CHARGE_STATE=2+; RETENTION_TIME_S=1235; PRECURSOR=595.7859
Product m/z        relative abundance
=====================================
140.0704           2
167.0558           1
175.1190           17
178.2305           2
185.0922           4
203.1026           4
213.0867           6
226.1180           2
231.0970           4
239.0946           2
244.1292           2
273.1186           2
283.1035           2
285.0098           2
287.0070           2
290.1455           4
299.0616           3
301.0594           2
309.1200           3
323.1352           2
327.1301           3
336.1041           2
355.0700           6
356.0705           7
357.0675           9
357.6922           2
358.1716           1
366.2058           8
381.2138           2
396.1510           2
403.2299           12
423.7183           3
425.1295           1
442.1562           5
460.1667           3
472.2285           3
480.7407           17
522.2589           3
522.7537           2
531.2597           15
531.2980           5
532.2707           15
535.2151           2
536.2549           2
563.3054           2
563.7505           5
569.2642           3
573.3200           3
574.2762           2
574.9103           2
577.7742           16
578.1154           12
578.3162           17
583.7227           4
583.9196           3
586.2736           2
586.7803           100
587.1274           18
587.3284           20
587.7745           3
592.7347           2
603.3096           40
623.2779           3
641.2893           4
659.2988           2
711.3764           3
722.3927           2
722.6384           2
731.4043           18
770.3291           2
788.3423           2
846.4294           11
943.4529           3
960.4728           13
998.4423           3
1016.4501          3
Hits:
  ETNDKAELDR (confident)
Calculated mass: 1189.5575 Da; Precursor mass error: -0.2 ppm; Explained intensity: 63%; Bonds covered: 9 of 9; Protein: Protein Red (Ik, Q9Z1M8); Position in protein: 521-530
Peak labels: 175.1190 y1, 290.1455 y2, 403.2299 y3, 532.2707 y4, 603.3096 y5, 731.4043 y6, 366.2058 y6++, 846.4294 y7, 423.7183 y7++, 960.4728 y8, 480.7407 y8++, 531.2597 y9++, 231.0970 b2, 460.1667 b4, 659.2988 b6, 788.3423 b7, 1016.4501 b9, 273.1186 y2-NH3, 357.6922 y6-NH3++, 943.4529 y8-NH3, 472.2285 y8-NH3++, 522.2589 y9-H2O++, 522.7537 y9-NH3++, 213.0867 b2-H2O, 327.1301 b3-H2O, 442.1562 b4-H2O, 641.2893 b6-H2O, 770.3291 b7-H2O, 998.4423 b9-H2O, 203.1026 a2, 586.7803 precursor-H2O++, 244.1292 internal DK, 358.1716 internal NDK

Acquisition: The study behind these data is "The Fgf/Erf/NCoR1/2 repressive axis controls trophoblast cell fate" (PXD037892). The sample originates from Mus musculus. The sample was digested using trypsin. The data were collected using HCD fragmentation.